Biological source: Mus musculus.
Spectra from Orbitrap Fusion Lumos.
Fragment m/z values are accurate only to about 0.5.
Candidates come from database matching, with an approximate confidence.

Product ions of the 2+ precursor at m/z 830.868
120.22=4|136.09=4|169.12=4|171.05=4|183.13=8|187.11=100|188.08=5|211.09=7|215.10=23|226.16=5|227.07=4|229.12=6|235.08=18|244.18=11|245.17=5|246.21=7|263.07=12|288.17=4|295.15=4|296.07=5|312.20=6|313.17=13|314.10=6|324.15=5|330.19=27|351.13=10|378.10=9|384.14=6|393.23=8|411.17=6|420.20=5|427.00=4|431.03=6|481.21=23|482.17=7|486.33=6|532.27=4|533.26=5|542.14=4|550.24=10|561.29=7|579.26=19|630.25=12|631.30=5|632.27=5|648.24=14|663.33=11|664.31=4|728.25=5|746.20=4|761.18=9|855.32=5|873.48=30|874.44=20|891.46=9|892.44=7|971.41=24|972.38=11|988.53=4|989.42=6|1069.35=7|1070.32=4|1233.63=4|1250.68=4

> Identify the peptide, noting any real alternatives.
#1 TLDFDPLLS(+79.97)PAS(+79.97)PK [very strong, 99%]

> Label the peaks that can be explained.
imm. F	120.22
a_2	187.11
b_2	215.10
y_2-H2O	226.16
y_2	244.18
b_3-H2O	312.20
y_3-H3PO4	313.17
b_3	330.19
y_4-H3PO4	384.14
y_3-H2O	393.23
y_3	411.17
y_5-H3PO4	481.21
y_4	482.17
y_9-H3PO4²⁺	486.33
y_5-H2O	561.29
y_5	579.26
y_6-H3PO4	648.24
y_6-H2O	728.25
y_6	746.20
y_9-H3PO4	971.41
y_8	972.38
y_11-H3PO4	1233.63
b_11	1250.68